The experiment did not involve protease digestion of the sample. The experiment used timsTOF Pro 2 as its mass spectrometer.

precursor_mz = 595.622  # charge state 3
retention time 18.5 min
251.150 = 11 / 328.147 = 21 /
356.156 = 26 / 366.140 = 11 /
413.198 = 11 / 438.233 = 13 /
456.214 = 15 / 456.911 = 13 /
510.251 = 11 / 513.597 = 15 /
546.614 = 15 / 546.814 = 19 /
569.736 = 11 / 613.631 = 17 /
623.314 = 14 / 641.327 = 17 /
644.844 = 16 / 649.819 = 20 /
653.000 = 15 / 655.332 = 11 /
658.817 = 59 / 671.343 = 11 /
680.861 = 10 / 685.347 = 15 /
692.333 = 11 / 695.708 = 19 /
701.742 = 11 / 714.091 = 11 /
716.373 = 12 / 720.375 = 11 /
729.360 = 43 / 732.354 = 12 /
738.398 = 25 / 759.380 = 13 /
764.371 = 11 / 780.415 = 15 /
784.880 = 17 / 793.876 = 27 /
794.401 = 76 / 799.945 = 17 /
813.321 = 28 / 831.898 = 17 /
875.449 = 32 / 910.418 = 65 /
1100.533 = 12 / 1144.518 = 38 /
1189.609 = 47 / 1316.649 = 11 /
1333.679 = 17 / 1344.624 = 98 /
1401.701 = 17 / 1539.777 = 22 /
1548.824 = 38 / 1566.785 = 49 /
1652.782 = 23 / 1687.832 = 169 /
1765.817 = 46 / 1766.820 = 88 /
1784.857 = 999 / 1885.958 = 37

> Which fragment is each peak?
356.156 is y3, 910.418 is y8, 1144.518 is y10, 1344.624 is y12, 729.360 is y13(2+), 793.876 is y14(2+), 1687.832 is y15, 328.147 is b3, 641.327 is b6, 738.398 is b7, 875.449 is b8, 438.233 is b8(2+), 1316.649 is b12, 658.817 is b12(2+), 1566.785 is b14, 784.880 is y14-18(2+), 510.251 is b5-18, 623.314 is b6-18, 720.375 is b7-18, 649.819 is b12-18(2+), 1548.824 is b14-18, 1784.857 is parent, 692.333 is int. PDTQIH

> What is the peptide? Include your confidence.
PTELSLPHPDTQIHAE
Match confidence: 99%
Close rivals: none

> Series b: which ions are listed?
b3, b6, b7, b8, b12 and b14.

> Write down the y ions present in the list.
y3, y8, y10, y12, y13, y14 and y15.

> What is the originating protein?
Rho GTPase activating protein 32 (Arhgap32, A0ABK0LN08), residues 2097 to 2112 (not unique: other genes encoding it, 1).

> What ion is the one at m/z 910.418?
The signal at m/z 910.418 is annotated y8: the last 8 residues (PDTQIHAE), charge 1+.